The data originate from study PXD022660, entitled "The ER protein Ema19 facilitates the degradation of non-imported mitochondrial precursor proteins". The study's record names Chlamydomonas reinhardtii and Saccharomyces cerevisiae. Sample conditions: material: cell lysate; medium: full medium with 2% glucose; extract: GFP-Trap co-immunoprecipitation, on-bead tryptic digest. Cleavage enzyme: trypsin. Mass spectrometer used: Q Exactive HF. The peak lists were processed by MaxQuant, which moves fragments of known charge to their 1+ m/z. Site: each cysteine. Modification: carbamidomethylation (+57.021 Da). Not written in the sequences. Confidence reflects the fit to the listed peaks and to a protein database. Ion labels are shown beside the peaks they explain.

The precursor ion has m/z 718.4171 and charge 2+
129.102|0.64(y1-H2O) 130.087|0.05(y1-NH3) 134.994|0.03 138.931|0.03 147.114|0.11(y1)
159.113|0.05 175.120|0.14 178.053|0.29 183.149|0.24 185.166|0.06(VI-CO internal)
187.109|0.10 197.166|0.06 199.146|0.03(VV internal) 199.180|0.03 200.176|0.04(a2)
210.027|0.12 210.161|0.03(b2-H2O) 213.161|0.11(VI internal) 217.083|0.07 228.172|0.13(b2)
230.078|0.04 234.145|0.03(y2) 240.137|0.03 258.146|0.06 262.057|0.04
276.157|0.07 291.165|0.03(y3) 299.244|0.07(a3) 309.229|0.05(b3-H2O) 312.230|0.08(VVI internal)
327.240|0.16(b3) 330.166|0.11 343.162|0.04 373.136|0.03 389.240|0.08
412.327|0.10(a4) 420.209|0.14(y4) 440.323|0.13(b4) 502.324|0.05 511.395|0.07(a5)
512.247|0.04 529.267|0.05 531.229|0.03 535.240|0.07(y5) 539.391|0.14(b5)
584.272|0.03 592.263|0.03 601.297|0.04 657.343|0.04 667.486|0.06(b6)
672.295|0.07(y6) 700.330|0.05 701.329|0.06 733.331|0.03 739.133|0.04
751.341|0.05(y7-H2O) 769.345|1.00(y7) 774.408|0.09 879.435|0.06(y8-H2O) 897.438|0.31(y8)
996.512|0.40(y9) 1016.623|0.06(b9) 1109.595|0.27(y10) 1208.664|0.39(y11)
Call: KVVIVKPHDEGSK
Confidence in the match: almost certain, 99%
Competing matches: none in contention
Modified residues: none
Molecular formula: C64H110N18O19
Monoisotopic mass: 1434.8195 Da
Share of listed intensity explained: 69%
Observed mass: 1434.820 Da
Residues the ladder does not order: K1-V2